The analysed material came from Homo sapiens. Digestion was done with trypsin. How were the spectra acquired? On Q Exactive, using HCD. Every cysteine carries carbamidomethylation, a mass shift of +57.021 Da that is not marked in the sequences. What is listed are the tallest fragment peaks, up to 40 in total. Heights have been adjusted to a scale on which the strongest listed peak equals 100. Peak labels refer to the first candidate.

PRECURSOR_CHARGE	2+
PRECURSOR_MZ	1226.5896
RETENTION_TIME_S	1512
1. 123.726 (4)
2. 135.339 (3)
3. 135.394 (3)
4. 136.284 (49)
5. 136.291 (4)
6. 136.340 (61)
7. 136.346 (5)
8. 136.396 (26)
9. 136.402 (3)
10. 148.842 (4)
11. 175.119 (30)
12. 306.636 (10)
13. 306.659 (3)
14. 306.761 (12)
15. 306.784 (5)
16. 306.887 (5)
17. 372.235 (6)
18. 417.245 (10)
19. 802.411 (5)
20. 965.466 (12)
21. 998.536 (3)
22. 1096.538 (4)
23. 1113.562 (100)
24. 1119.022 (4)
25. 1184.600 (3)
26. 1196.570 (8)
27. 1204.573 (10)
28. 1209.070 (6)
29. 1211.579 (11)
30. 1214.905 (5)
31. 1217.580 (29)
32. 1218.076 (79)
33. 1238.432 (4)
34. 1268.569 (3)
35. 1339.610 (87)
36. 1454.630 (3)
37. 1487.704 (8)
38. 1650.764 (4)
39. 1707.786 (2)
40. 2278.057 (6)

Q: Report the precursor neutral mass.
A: That works out to 2451.165 Da: (m/z − 1.00728) × 2.

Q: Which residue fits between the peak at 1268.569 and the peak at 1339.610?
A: The interval measures 71.041 and matches alanine (A), residue mass 71.037.

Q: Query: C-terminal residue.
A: Arginine, i.e. R.

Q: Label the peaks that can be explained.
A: 1113.562 b11, 1339.610 y11, 1218.076 precursor-NH3++, 175.119 y1, 1217.580 precursor-H2O++, 965.466 y7, 417.245 y3, 1487.704 b15, 372.235 b3, 2278.057 b21, 802.411 b8, 1650.764 b16, 1119.022 y20++, 1096.538 b11-NH3, 998.536 b10, 1454.630 y12, 1268.569 y10, 1184.600 b12, 1707.786 y15

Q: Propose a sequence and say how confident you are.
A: SKRQTSGGPVDASSEYQQELER
Estimated probability: 99%

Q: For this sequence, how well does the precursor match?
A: Taking 1226.5886 as the calculated m/z, the error equals +0.8 ppm.

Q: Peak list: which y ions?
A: y1, y3, y7, y10, y11, y12, y15 and y20.

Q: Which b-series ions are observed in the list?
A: b3, b8, b10, b11, b12, b15, b16 and b21.

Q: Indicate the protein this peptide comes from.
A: ATP synthase peripheral stalk subunit F6, mitochondrial (ATP5PF, P18859), residues 52 to 73.